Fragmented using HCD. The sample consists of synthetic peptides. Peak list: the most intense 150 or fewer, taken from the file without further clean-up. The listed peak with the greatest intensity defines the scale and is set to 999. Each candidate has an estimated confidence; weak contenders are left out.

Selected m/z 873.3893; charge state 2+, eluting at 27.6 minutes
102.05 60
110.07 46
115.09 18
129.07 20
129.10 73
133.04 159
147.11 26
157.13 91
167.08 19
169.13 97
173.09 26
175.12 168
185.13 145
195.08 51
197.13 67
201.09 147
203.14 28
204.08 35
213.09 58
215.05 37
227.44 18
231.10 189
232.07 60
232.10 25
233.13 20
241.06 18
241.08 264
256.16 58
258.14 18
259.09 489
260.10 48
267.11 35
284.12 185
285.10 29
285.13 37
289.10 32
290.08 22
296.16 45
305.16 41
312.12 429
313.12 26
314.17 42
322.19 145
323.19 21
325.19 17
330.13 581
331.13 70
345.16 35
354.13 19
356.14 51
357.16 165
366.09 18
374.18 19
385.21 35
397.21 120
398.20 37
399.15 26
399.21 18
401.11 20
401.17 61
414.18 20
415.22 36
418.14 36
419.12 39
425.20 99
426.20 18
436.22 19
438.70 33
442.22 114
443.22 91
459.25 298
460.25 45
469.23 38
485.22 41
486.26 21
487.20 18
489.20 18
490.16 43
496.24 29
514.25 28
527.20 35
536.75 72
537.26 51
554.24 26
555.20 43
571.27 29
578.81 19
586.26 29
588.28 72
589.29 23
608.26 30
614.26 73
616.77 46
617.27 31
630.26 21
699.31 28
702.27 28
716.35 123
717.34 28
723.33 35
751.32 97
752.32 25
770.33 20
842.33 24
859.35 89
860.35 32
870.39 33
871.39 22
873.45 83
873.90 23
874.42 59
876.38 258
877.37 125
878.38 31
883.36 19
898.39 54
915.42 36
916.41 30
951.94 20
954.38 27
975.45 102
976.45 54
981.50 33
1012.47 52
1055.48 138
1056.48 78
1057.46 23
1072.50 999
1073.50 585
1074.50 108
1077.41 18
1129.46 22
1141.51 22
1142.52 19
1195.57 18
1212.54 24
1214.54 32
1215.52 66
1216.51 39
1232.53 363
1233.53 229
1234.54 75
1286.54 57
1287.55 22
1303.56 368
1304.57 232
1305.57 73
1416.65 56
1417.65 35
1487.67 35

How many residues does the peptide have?
The peptide has 14 residues.

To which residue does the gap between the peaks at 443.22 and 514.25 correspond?
The spacing of 71.03 matches alanine (A), whose residue mass is 71.04.

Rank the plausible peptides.
EEALAC[Carbamidomethyl]PVC[Carbamidomethyl]QEHFR
Confidence: 99%

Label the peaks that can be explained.
102.05 (a1); 110.07 (immonium H); 133.04 (immonium C(cam)); 157.13 (int AL-CO); 169.13 (int PV-CO); 173.09 (int EA-CO); 175.12 (y1); 185.13 (int AL); 197.13 (int PV); 201.09 (int EA); 204.08 (int AC[Carbamidomethyl]-CO); 231.10 (a2); 232.07 (int AC[Carbamidomethyl]); 232.10 (a2 isotope); 241.08 (b2-H2O); 256.16 (int ALA); 259.09 (b2); 260.10 (b2 isotope); 267.11 (int EH); 285.13 (int HF); 289.10 (int C[Carbamidomethyl]Q); 296.16 (int EAL-H2O); 305.16 (y2-NH3); 312.12 (b3-H2O); 313.12 (b3-H2O isotope); 314.17 (int EAL); 322.19 (y2); 330.13 (b3); 331.13 (b3 isotope); 345.16 (int LAC[Carbamidomethyl]); 357.16 (int C[Carbamidomethyl]PV); 385.21 (int EALA); 414.18 (int EHF); 415.22 (a4); 418.14 (int C[Carbamidomethyl]QE); 425.20 (b4-H2O); 442.22 (y3-NH3); 443.22 (b4); 459.25 (y3); 460.25 (y3 isotope); 485.22 (int PVC[Carbamidomethyl]Q); 496.24 (b5-H2O); 514.25 (b5); 536.75 (y8++); 537.26 (y8++ isotope); 555.20 (int C[Carbamidomethyl]QEH); 588.28 (y4); 589.29 (y4 isotope); 608.26 (y9-NH3++); 614.26 (int PVC[Carbamidomethyl]QE); 616.77 (y9++); 617.27 (y9++ isotope); 716.35 (y5); 751.32 (int PVC[Carbamidomethyl]QEH); 752.32 (int PVC[Carbamidomethyl]QEH isotope); 859.35 (y6-NH3); 860.35 (y6-NH3 isotope); 876.38 (y6); 877.37 (y6 isotope); 878.38 (y6 2nd isotope); 975.45 (y7); 976.45 (y7 isotope); 1055.48 (y8-NH3); 1056.48 (y8-NH3 isotope); 1072.50 (y8); 1073.50 (y8 isotope); 1074.50 (y8 2nd isotope); 1232.53 (y9); 1233.53 (y9 isotope); 1234.54 (y9 2nd isotope); 1286.54 (y10-NH3); 1287.55 (y10-NH3 isotope); 1303.56 (y10); 1304.57 (y10 isotope); 1305.57 (y10 2nd isotope); 1416.65 (y11); 1417.65 (y11 isotope)